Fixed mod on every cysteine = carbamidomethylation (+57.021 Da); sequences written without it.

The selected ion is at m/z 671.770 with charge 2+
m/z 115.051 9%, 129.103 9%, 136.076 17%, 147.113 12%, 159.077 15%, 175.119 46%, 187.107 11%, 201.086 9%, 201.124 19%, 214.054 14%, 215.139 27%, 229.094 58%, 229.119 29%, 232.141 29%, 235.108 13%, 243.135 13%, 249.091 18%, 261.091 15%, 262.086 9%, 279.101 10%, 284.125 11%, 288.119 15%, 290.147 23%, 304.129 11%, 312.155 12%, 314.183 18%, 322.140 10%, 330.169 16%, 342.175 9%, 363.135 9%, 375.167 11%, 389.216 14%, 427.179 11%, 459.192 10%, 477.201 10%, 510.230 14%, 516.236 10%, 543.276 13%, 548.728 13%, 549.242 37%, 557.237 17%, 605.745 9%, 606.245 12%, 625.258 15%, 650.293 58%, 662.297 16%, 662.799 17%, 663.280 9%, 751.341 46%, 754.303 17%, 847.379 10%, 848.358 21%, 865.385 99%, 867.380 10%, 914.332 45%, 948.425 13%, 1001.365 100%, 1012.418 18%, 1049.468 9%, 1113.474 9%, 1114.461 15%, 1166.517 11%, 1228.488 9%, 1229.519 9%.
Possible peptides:
1. GGNLSCEDYDGR [0.99]
Chemical formula: C52H79N17O23S | Monoisotopic mass: 1341.5255 Da | Intensity explained: 35% | Bonds covered: 9 of 11 | Protein: 60 kDa lysophospholipase (ASPG, A0A8V0YWN3) | Protein's organism: Gallus gallus | Residues whose order the peaks leave open: Y9-D10
Labelled peaks:
ion	m/z
b2	115.05
imm. Y	136.08
y1	175.12
b3	229.09
y2	232.14
a4	314.18
b4	342.18
y4	510.23
y9-H2O++	548.73
y10-H2O++	605.75
y10-H2O++ isotope	606.25
y5	625.26
y6	754.30
y7	914.33
y8	1001.37
y9	1114.46
y10	1228.49

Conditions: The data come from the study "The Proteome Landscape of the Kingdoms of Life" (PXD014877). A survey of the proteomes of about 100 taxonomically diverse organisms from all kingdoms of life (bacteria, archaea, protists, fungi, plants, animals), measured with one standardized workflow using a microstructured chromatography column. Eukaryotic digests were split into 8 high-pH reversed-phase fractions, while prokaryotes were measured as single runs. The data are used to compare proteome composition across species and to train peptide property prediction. Experimental condition: organism: Gallus gallus; fraction: high-pH fraction 7. Protein digestion was performed with trypsin. MS instrument: Q Exactive | fragmentation: HCD.